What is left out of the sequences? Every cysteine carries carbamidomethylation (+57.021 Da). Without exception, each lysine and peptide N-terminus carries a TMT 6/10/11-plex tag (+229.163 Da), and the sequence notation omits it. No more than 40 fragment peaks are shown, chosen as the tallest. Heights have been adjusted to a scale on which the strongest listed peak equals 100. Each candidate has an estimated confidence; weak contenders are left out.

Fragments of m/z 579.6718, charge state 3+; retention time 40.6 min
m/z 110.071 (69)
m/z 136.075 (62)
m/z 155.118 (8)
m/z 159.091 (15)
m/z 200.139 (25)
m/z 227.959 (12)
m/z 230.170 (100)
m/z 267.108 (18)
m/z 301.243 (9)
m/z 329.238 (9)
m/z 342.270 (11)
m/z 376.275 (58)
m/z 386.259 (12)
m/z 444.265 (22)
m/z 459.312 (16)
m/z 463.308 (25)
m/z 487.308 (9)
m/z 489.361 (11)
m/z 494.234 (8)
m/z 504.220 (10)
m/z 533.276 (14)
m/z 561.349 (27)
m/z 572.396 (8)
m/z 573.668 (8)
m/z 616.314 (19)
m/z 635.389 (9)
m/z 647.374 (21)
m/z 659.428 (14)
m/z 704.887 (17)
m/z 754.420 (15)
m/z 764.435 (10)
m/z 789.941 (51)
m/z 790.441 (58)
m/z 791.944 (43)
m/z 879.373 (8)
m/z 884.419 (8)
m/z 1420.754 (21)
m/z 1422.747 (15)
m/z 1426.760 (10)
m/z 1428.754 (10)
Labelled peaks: 230.170 tag ion, 301.243 a1, 329.238 b1, 376.275 y1, 444.265 b2, 561.349 y6(2+), 573.668 precursor-H2O(3+), 616.314 b4, 635.389 y4, 647.374 y8(2+), 704.887 y9(2+), 764.435 y5
Interpretation: VDGDKETSAK
Conf.: near certain, 98%
Close rivals: none in contention
Mods: only the fixed ones
Elemental formula: C66[13C]12H132N15[15N]3O25
Calculated monoisotopic mass: 1735.9925 Da
Matched intensity: 35%
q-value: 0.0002
Protein: Smallminded, isoform A (smid, Q9VS62)
Residues: 528-537
Taxon: Drosophila melanogaster
Measured neutral mass: 1735.994 Da
Order not fixed by the main ion series: G3-D4, T7-A9

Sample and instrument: Biological source: Drosophila melanogaster. The proteins were cleaved with trypsin. The peptide ions were fragmented by HCD; the mass spectrometer was Orbitrap Fusion.